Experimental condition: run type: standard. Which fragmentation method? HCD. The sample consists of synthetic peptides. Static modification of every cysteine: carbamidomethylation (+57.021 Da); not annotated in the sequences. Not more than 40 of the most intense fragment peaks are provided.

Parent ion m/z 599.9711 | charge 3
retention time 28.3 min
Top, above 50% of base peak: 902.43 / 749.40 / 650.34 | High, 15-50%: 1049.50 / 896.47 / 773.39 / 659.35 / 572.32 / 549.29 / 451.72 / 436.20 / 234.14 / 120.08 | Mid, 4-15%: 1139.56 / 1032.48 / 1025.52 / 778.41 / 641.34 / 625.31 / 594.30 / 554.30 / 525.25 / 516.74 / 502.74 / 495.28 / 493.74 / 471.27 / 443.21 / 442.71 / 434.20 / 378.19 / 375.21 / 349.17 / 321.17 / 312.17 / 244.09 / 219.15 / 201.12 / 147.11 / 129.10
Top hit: RVSQTSNEFVTISDSK, secure
Modifications: none
Monoisotopic mass: 1796.8905 Da
Error: +0.6 ppm
Observed mass: 1796.891 Da
Residues the ladder does not order: R1-Q4
Ions assigned: 650.34 y6, 749.40 y7, 902.43 b8, 451.72 b8^2, 120.08 b2-17^2, 896.47 y8, 436.20 y4, 549.29 y5, 1049.50 b9, 659.35 b6, 773.39 b7, 234.14 y2, 572.32 b5, 471.27 b4, 244.09 int. NE, 525.25 b9^2, 349.17 y3, 1032.48 b9-17, 321.17 b6-18^2, 1025.52 y9, 641.34 b6-18, 378.19 b7-18^2, 442.71 b8-18^2, 1139.56 y10, 129.10 y1-18, 625.31 b11^2, 443.21 b8-17^2, 594.30 p-17^3, 516.74 b9-17^2, 554.30 b5-18, 201.12 int. VT, 147.11 y1, 375.21 y7^2